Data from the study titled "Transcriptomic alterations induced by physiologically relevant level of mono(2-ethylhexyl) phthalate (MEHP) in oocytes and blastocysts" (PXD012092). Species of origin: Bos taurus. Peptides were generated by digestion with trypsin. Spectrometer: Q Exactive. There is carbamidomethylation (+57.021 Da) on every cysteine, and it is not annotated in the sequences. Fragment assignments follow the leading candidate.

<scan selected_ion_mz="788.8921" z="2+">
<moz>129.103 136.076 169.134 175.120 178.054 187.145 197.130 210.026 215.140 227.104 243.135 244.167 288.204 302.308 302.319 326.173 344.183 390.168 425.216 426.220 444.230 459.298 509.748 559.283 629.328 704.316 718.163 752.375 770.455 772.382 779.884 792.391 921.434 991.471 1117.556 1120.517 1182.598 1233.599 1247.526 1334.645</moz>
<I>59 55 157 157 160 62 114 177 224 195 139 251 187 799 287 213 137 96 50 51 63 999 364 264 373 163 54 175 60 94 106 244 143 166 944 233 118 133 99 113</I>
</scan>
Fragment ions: y1 at 175.120, a2 at 215.140, b2 at 243.135, y2 at 288.204, b3-18 at 326.173, b3 at 344.183, prec-18^2 at 779.884, y8 at 991.471, y9 at 1120.517, y10 at 1233.599, y11 at 1334.645
Possible identities:
* ELTLEEDESDKIR, 99%
PTMs: none | Matched intensity: 21% | Backbone bonds with an ion: 6 of 12 | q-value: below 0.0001 | Species: Bos taurus